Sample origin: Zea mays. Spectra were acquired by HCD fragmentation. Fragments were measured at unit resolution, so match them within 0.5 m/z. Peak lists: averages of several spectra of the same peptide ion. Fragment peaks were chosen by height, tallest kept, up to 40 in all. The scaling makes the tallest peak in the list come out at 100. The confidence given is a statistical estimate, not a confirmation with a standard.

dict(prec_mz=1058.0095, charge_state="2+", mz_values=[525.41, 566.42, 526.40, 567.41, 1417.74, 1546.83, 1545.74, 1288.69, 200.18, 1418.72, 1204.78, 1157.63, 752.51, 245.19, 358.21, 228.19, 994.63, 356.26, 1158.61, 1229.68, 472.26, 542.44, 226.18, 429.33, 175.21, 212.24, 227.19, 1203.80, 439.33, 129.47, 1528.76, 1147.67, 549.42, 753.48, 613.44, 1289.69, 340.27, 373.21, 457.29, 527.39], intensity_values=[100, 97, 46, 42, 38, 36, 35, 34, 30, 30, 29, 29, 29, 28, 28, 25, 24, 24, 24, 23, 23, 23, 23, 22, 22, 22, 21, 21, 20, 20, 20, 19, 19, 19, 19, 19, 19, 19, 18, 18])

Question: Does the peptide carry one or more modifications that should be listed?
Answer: No modifications to list.

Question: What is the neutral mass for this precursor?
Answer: 2114.004 Da, which is the difference m/z − 1.00728 multiplied by 2.

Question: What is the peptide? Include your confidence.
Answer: NLQTLQEMYNQWPFFR
How sure: near certain

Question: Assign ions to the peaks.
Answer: 175.21 is y1, 200.18 is a2, 228.19 is b2, 356.26 is b3, 429.33 is a4, 439.33 is b4-H2O, 457.29 is b4, 542.44 is a5, 549.42 is y4-NH3, 566.42 is y4, 567.41 is y4 iso1, 752.51 is y5, 994.63 is y7, 1157.63 is y8, 1158.61 is y8 iso1, 1288.69 is y9, 1289.69 is y9 iso1, 1417.74 is y10, 1418.72 is y10 iso1, 1528.76 is y11-NH3, 1545.74 is y11, 1546.83 is y11 iso1

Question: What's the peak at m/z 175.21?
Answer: The ion y1 accounts for m/z 175.21: the last residue (R), charge 1+.

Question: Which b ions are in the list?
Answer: b2, b3 and b4.